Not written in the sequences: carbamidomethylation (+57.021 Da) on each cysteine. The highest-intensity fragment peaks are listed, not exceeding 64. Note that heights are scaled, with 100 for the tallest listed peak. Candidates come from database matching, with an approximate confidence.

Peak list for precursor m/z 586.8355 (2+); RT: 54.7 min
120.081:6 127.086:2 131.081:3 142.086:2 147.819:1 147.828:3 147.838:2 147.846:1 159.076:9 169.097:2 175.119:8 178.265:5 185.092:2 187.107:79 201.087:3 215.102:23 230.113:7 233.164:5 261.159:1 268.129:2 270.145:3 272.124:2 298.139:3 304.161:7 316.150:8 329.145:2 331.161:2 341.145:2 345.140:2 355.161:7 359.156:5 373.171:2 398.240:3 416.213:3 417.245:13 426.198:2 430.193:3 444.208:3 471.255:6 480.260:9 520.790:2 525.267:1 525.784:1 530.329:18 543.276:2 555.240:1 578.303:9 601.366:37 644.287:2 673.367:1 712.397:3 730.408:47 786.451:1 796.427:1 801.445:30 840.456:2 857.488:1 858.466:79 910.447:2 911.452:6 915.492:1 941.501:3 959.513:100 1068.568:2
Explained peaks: 398.240 is y4 | 673.367 is y6 | 786.451 is y7 | 857.488 is y8 | 187.107 is y2-NH3 | 840.456 is y8-NH3 | 185.092 is b2-H2O | 120.081 is immonium F
Likeliest peptide: TTLAIFQPPGK
Estimated confidence: leaning
Apparently also in the isolation window: DVTGAEALLER, 2+, precursor 587.31. Ions: 175.119 is y1 | 215.102 is b2 | 304.161 is y2 | 316.150 is b3 | 373.171 is b4 | 417.245 is y3 | 444.208 is b5 | 530.329 is y4 | 601.366 is y5 | 644.287 is b7 | 730.408 is y6 | 801.445 is y7 | 858.466 is y8 | 959.513 is y9

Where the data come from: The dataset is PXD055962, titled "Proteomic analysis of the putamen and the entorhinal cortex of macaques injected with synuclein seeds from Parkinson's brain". Recorded for this sample: organism: Papio (baboon). Peptides were generated by digestion with trypsin. Recorded with HCD fragmentation (instrument: Orbitrap Fusion Lumos).